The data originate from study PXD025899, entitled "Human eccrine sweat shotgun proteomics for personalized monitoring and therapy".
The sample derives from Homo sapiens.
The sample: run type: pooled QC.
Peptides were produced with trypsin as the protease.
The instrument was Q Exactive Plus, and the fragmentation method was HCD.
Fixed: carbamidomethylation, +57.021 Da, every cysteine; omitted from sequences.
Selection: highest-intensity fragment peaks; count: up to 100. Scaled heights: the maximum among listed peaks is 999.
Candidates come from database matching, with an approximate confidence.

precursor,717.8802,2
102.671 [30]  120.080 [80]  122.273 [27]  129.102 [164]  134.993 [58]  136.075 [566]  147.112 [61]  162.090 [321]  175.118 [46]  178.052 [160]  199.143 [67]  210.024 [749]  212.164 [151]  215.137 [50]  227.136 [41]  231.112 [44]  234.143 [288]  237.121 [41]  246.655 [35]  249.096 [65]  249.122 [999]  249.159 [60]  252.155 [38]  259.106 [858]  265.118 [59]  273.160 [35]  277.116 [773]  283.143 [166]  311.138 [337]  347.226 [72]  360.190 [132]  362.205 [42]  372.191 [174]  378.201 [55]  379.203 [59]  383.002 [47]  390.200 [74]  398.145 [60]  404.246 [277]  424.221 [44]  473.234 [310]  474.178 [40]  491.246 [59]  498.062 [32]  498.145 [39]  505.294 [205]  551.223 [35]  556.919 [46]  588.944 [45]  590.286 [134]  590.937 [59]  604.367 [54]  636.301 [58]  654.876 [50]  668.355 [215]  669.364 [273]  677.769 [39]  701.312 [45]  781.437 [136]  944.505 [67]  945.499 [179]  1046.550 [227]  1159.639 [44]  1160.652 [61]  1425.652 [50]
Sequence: [Delta:H(2)C(2)]-YSLTYIYTGLSK - 90%
Modified residues: an acetaldehyde adduct on the N-terminus; Calculated monoisotopic mass: 1433.7442 Da; Error: +1.1 ppm; Explained intensity: 61%; Bond coverage: 10 of 11; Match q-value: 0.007; Protein match: Zinc-alpha-2-glycoprotein (AZGP1, P25311); Measured neutral mass: 1433.746 Da; Residues the ladder does not order: Y1-S2
Ions assigned:
249.12  a2
259.11  b2-H2O
277.12  b2
136.08  Y immonium
162.09  a1
473.23  b4-H2O
234.14  y2
404.25  y4
668.36  y6
505.29  y5
372.19  b3-H2O
129.10  y1-H2O
781.44  y7
360.19  internal-LTY-H2O
390.20  b3
347.23  y3
944.51  y8
147.11  y1
491.25  b4
265.12  internal-TY
636.30  b5-H2O
378.20  internal-LTY
215.14  internal-LT
362.21  a3
237.12  internal-TY-CO